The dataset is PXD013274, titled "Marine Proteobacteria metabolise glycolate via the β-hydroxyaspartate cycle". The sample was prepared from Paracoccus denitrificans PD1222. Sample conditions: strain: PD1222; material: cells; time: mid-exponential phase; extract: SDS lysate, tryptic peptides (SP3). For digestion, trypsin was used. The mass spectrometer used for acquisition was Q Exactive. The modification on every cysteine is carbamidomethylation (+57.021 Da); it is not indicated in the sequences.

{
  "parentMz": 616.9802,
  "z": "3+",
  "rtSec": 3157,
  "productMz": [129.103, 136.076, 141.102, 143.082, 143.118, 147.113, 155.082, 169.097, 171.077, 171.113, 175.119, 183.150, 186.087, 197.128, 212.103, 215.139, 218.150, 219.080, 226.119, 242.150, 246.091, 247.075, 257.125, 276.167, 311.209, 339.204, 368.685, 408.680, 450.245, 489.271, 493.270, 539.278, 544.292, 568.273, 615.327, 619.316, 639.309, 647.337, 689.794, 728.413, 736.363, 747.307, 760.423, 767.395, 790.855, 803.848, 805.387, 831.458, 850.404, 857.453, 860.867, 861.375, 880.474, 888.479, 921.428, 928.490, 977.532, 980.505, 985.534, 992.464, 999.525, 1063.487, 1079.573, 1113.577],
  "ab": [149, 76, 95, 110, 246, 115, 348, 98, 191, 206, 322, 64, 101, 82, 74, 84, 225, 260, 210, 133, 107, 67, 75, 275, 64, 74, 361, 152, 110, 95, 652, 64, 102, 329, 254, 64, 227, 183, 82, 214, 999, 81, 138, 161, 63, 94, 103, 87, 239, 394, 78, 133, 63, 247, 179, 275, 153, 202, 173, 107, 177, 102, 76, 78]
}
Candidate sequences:
- KGNMIALEAANPAYETR: secure
PTMs: none; Calculated monoisotopic mass: 1847.9200 Da; Explained intensity: 44%; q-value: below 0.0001; From protein: LexA repressor (lexA, A1B3Z0); Residues: 196-212; Neutral mass: 1847.919 Da; Order not fixed by the main ion series: K1-I5, Y14-E15
Peak annotations: y1+ (175.119) | y2+ (276.167) | y4+ (568.273) | y5+ (639.309) | y6+ (736.363) | y6++ (368.685) | y7+ (850.404) | b5+ (544.292) | b6+ (615.327) | b7+ (728.413) | b8+ (857.453) | b9+ (928.490) | b10+ (999.525) | b11+ (1113.577) | b2-NH3+ (169.097) | internal-AA (143.082) | internal-AN (186.087) | internal-NP (212.103) | internal-NM (246.091) | internal-AAN (257.125) | immonium Y (136.076)